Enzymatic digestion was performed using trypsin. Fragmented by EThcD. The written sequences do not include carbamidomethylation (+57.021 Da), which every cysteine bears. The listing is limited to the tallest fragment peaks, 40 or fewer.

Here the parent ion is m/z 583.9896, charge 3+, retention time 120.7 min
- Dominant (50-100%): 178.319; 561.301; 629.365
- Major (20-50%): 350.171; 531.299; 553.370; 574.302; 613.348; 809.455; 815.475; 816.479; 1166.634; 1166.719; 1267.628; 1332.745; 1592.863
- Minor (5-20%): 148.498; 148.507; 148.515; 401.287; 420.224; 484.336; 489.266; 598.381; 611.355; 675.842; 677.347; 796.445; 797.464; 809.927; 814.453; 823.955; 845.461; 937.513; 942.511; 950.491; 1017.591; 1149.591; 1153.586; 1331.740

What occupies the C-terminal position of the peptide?
Arginine, R.

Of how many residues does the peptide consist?
It contains 15 residues.

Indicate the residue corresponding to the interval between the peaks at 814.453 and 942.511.
The match is glutamine (Q): gap 128.058, residue mass 128.059.

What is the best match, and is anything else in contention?
1. SAPFLIYQESNVIIR 99%

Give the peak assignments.
401.29 y3
420.22 c4
484.34 z4
531.30 y13 3+
561.30 y9 2+
598.38 z5
611.36 b6-H2O
629.37 b6
796.45 y13 2+
809.46 c7
814.45 z7
823.96 z14 2+
937.51 c8
942.51 z8
1153.59 c10
1267.63 c11
1331.74 z11
1332.75 z11+H
1592.86 c14